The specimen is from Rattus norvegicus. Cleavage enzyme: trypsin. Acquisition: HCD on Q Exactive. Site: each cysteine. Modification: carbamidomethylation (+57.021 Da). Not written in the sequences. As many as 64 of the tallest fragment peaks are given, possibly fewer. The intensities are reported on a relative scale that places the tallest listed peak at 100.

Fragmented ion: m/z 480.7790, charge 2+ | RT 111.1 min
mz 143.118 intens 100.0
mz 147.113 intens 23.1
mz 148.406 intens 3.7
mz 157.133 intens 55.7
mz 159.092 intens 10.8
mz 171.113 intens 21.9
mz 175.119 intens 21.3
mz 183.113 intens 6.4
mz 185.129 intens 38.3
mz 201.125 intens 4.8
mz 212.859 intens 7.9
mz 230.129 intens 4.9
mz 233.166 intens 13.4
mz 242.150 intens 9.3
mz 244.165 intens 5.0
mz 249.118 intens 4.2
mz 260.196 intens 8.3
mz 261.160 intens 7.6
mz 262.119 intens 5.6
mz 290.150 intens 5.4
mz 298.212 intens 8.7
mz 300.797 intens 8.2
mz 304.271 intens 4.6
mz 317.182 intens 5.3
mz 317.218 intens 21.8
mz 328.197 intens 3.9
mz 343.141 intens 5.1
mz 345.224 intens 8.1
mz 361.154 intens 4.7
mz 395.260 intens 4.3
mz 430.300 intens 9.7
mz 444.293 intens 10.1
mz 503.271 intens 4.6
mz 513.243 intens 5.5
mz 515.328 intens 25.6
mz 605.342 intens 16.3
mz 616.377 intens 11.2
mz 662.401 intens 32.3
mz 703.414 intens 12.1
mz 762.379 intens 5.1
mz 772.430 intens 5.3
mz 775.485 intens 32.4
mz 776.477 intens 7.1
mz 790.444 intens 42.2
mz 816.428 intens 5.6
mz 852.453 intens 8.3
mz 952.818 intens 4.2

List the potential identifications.
GLSSWLGLK
P(correct): 0.99
Other contenders: none close

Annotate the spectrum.
ion	m/z
a2	143.118
y1	147.113
W immonium	159.092
b2	171.113
internal LS-H2O	183.113
internal LS	201.125
y2	260.196
y3	317.218
y4	430.300
b5-H2O	513.243
y5	616.377
y6	703.414
y7-H2O	772.430
y7	790.444
Likely also present: AILFAVVAR, 2+, precursor 480.31. Ions: y1 175.119, b2 185.129, b3 298.212, y3 345.224, y4 444.293, y5 515.328, y6 662.401, y7 775.485